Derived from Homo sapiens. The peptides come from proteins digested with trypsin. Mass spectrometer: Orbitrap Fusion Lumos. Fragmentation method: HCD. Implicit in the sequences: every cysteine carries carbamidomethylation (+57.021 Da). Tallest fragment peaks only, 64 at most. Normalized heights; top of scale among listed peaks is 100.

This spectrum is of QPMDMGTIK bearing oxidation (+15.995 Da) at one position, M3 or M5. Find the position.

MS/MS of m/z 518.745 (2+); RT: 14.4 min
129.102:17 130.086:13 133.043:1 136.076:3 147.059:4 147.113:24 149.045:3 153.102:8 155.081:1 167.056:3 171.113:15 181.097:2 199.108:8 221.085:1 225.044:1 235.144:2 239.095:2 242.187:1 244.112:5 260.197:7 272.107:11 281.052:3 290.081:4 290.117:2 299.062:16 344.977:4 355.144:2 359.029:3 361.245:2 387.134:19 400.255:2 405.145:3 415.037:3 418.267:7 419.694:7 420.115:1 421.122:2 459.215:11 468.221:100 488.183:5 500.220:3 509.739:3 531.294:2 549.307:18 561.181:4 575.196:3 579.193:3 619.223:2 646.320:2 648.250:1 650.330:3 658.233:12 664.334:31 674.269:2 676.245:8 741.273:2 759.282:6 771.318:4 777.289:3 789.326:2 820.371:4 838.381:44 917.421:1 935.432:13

Agreement with b(4) at 488.183, y(5) at 549.307 and y(6) at 664.334 is found for M3 but not for M5. QPM[Oxidation]DMGTIK, with M3 as the site.

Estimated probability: 99%
Annotation: 129.102 (y(1)-H2O) | 130.086 (y(1)-NH3) | 147.113 (y(1)) | 242.187 (y(2)-H2O) | 260.197 (y(2)) | 272.107 (int MGT-H2O) | 290.117 (int MGT) | 355.144 (b(3)-H2O) | 361.245 (y(3)) | 400.255 (y(4)-H2O) | 405.145 (int DMGT) | 418.267 (y(4)) | 488.183 (b(4)) | 509.739 (precursor-H2O++) | 531.294 (y(5)-H2O) | 549.307 (y(5)) | 619.223 (b(5)) | 646.320 (y(6)-H2O) | 648.250 (a(6)) | 658.233 (b(6)-H2O) | 664.334 (y(6)) | 676.245 (b(6)) | 759.282 (b(7)-H2O) | 777.289 (b(7))